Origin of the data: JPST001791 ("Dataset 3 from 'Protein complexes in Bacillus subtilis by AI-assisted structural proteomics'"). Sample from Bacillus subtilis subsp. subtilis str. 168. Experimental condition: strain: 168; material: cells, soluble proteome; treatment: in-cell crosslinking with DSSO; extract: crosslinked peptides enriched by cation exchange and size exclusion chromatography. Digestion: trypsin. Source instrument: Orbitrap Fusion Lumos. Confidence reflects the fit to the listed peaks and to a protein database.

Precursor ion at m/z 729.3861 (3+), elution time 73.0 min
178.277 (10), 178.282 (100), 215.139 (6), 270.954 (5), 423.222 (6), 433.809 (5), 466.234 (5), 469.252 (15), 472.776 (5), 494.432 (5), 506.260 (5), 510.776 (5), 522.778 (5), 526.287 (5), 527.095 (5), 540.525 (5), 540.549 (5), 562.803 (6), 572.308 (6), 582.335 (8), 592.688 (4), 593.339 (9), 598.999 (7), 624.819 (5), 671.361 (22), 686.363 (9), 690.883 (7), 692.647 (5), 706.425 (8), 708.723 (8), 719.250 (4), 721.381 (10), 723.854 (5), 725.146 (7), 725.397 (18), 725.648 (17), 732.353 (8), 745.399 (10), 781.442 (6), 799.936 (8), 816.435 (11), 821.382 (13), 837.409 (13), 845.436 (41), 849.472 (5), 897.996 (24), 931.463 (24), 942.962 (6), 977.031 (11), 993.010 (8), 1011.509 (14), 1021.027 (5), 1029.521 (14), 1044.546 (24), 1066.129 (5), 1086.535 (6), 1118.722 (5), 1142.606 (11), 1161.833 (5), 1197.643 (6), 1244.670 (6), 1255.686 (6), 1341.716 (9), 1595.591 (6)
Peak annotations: 469.252 y4, 582.335 y5, 745.399 y6, 816.435 y7, 931.463 y8, 466.234 y8^2, 1044.546 y9, 522.778 y9^2, 1244.670 y11, 1341.716 y12, 671.361 y12^2, 732.353 b6, 845.436 b7, 423.222 b7^2, 1029.521 b9, 1142.606 b10, 1255.686 b11, 721.381 b13^2, 781.442 b7-64, 1011.509 b9-18, 506.260 b9-18^2, 562.803 b10-18^2, 526.287 internal-PSILD
Call: RPMLM(ox)SLPSILDAYIGHQK
How sure: possible, 55%
Other candidates: RPM(ox)LMSLPSILDAYIGHQK - possible, 45%
Too few site-determining ions to place the modification firmly.
Protein: DNA topoisomerase 4 subunit A (parC, Q45066) | Position in protein: 339-357 | Organism: Bacillus subtilis